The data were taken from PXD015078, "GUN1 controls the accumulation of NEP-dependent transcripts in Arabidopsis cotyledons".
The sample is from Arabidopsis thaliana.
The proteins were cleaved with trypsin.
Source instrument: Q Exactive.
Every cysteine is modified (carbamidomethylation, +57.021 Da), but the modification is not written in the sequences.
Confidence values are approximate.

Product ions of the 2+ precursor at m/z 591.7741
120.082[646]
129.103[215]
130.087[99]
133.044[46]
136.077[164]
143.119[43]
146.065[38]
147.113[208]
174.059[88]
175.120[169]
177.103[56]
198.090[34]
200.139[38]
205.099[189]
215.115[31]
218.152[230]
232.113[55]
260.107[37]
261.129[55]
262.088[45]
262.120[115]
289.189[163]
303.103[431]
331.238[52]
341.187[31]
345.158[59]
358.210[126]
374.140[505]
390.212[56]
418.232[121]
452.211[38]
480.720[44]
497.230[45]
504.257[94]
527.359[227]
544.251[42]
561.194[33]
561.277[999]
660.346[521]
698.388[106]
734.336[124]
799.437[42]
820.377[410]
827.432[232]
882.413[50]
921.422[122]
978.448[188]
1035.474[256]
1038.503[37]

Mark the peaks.
175.120 y1, 390.212 y3, 504.257 y4, 561.277 y5, 660.346 y6, 820.377 y7, 921.422 y8, 978.448 y9, 1035.474 y10, 205.099 b2, 262.120 b3, 544.251 y5-NH3, 452.211 y8-H2O²⁺, 480.720 y9-H2O²⁺, 345.158 b4-H2O, 177.103 a2, 232.113 internal-CV-CO, 260.107 internal-CV, 262.088 internal-TC, 120.082 immonium F, 133.044 immonium C(cam)

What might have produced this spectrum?
FGGTCVGNSQR
Reliability: 0.99

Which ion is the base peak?
The signal at m/z 561.277 is annotated y5: the last 5 residues (GNSQR), charge 1+.

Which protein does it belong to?
Bifunctional aspartokinase/homoserine dehydrogenase 2, chloroplastic (AKHSDH2, O81852), residues 94 to 104; the same sequence is also encoded elsewhere (other genes: 3).

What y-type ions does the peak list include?
y1, y3, y4, y5, y6, y7, y8, y9 and y10.